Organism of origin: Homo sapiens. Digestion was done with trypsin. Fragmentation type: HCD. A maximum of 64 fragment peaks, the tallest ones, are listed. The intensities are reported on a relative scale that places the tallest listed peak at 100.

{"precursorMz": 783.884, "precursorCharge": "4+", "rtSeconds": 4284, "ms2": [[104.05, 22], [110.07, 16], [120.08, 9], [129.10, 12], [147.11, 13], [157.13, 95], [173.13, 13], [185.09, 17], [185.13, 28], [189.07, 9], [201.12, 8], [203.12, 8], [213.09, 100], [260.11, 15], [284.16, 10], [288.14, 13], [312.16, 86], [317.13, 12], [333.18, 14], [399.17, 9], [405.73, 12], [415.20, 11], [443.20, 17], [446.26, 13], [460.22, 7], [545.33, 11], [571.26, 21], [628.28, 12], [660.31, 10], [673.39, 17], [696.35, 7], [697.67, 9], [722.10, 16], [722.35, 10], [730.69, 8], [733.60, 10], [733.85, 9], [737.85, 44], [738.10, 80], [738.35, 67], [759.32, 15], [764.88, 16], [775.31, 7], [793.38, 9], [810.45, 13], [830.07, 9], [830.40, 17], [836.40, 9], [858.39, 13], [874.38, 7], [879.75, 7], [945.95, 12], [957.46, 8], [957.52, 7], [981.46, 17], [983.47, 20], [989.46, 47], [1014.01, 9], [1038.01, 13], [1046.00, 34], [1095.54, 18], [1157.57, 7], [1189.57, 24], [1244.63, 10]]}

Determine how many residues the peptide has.
It has 28 residues.

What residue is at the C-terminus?
K (lysine).

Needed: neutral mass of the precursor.
3131.507 Da, obtained as 4 × (m/z − 1.00728).

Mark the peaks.
y1 +K = 147.11, y3 +GE = 333.18, y4 +L = 446.26, y5 +V = 545.33, y6 +Q = 673.39, y7 +H = 810.45, y7(2+) = 405.73, y8 +F = 957.52, y11 +SEA = 1244.63, y12(2+) +F = 696.35, y13(2+) +H = 764.88, y16(2+) +SM[+15.9949]Q = 945.95, y17(2+) +S = 989.46, y18(2+) +L = 1046.00, y18(3+) = 697.67, y19(2+) +V = 1095.54, y19(3+) = 730.69, y21(2+) +GM = 1189.57, y21(3+) = 793.38, y23(3+) +MQ = 879.75, y26(3+) +PDV = 983.47, y26(4+) = 737.85, b2 +AL = 185.13, y1-H2O = 129.10, y17-CH4SO(2+) = 957.46, y18-CH4SO(2+) = 1014.01, y21-CH4SO(2+) = 1157.57, b7-NH3 = 738.35, a2 = 157.13, internal-LS-CO = 173.13, internal-PD-CO = 185.09, internal-GM = 189.07, internal-LS = 201.12, internal-PD = 213.09, internal-MQ = 260.11, internal-GMV = 288.14, internal-PDV = 312.16, internal-MQG = 317.13, internal-PDVM = 443.20, internal-PDVMQ = 571.26, internal-PDVMQG = 628.28, imm(M) = 104.05, imm(H) = 110.07, imm(F) = 120.08, y26(4+)+i = 738.10

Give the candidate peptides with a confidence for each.
1. ALPDVMQGMVLSSM[+15.9949]QHFSEAFHQVLGEK [98%]